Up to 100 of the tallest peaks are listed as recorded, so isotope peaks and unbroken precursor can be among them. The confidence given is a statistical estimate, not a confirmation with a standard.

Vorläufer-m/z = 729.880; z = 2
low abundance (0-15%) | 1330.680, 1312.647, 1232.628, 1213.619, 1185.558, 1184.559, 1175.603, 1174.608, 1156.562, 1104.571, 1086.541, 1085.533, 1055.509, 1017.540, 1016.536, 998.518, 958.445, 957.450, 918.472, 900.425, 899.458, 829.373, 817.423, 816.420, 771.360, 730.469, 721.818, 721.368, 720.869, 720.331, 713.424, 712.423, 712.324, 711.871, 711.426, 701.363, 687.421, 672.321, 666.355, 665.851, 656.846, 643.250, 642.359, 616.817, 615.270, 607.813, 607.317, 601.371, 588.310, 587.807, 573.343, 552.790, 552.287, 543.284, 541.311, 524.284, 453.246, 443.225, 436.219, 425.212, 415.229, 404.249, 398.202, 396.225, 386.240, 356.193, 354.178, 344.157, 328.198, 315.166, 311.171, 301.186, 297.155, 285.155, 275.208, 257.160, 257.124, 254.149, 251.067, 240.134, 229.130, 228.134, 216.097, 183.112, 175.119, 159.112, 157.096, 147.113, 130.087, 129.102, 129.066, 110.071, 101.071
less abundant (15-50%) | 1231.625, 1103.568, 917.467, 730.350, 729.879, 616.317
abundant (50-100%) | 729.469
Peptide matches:
1. GAVGASVTSSTHEKK (99%)
Mods: none; Theoretical neutral mass: 1457.7474 Da; Intensity explained: 58%; Bond coverage: 13 of 14; Organism: Homo sapiens; Measured neutral mass: 1457.745 Da; Residues the ladder does not order: none
Peak labels:
- 147.113: y1
- 275.208: y2
- 404.249: y3
- 541.311: y4
- 642.359: y5
- 816.420: y7
- 917.467: y8
- 1016.536: y9
- 1103.568: y10
- 552.287: y10^2+
- 1174.608: y11
- 587.807: y11^2+
- 1231.625: y12
- 616.317: y12^2+
- 665.851: y13^2+
- 701.363: y14^2+
- 129.066: b2
- 228.134: b3
- 285.155: b4
- 356.193: b5
- 443.225: b6
- 1055.509: b12
- 1184.559: b13
- 1312.647: b14
- 129.102: y1-H2O
- 130.087: y1-NH3
- 386.240: y3-H2O
- 899.458: y8-H2O
- 998.518: y9-H2O
- 543.284: y10-H2O^2+
- 1213.619: y12-H2O
- 607.317: y12-H2O^2+
- 656.846: y13-H2O^2+
- 425.212: b6-H2O
- 524.284: b7-H2O
- 101.071: a2
- 257.160: a4
- 328.198: a5
- 415.229: a6
- 1156.562: a13
- 720.869: precursor-H2O^2+
- 729.879: precursor^2+
- 157.096: internal-VG
- 216.097: internal-GAS
- 315.166: internal-VGAS
- 110.071: Imm-H
- 552.790: y10^2+ isotope
- 588.310: y11^2+ isotope
- 616.817: y12^2+ isotope
- 666.355: y13^2+ isotope
- 721.368: precursor-H2O^2+ isotope
- 817.423: y7 isotope
- 918.472: y8 isotope
- 1017.540: y9 isotope
- 1104.571: y10 isotope
- 1175.603: y11 isotope
- 1185.558: b13 isotope
- 1232.628: y12 isotope

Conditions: Species: Homo sapiens. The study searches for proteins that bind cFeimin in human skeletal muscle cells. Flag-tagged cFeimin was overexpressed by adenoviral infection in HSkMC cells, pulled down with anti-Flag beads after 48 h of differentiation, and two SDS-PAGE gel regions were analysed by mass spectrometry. Recorded for this sample: strain: HSkMC; material: skeletal muscle cells; genotype: overexpression of Flag-tagged cFeimin; treatment: adenoviral infection; bait Flag-cFeimin; time: 48 h differentiation; extract: anti-Flag (DYKDDDK) agarose pull-down; fraction: gel region 75-150 kDa. Enzyme: trypsin. The instrument in this experiment was Orbitrap Fusion; ions were fragmented by HCD.